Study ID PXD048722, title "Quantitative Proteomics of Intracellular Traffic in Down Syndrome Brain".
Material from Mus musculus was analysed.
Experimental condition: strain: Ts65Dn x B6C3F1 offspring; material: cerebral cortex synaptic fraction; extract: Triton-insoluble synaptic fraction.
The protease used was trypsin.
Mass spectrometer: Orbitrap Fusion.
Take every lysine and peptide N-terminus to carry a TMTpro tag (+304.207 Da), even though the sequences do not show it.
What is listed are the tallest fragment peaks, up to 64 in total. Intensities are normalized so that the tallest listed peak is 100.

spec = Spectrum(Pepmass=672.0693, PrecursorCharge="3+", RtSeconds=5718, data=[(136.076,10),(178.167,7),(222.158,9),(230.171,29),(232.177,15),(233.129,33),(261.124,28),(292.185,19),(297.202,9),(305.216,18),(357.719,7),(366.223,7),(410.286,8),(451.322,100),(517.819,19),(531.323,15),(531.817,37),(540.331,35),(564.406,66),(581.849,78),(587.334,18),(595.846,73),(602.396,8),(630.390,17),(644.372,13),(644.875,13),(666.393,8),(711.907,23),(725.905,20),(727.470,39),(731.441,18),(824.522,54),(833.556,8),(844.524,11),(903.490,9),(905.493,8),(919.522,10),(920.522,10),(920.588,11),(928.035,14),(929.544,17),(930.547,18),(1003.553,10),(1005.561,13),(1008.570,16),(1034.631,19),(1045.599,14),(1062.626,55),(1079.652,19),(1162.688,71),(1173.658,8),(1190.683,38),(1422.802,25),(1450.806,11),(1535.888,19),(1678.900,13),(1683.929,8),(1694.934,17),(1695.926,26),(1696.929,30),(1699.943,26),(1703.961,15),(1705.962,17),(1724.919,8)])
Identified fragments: 451.322 [y1 +K], 564.406 [y2 +I], 727.470 [y3 +Y], 824.522 [y4 +P], 1062.626 [b7], 531.817 [b7^2], 1190.683 [b8 +Q], 595.846 [b8^2], 644.372 [b9^2 +P], 1450.806 [b10 +Y], 725.905 [b10^2], 531.323 [b2-17], 630.390 [b3-17], 731.441 [b4-17], 366.223 [b4-17^2], 844.524 [b5-17], 1045.599 [b7-17], 1173.658 [b8-17], 587.334 [b8-17^2], 1034.631 [a7], 1162.688 [a8], 1422.802 [a10], 666.393 [precursor-17^3], 233.129 [int(PY-28)], 261.124 [int(PY)], 136.076 [Imm-Y], 305.216 [cleaved tag], 644.875 [b9^2 isotope]
Best candidate: SRVTLSNQPYIK
Probability: 0.90
Mods: only the fixed ones | Elemental formula: C78[13C]14H154N20[15N]4O25 | Calculated monoisotopic mass: 2013.1868 Da | Intensity explained: 58% | Backbone bonds with an ion: 5 of 11 | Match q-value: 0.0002 | Protein: Thy-1 membrane glycoprotein (Thy1, P01831) | Position in protein: 77-88 | Organism: Mus musculus | Residues the ladder does not order: S1-N7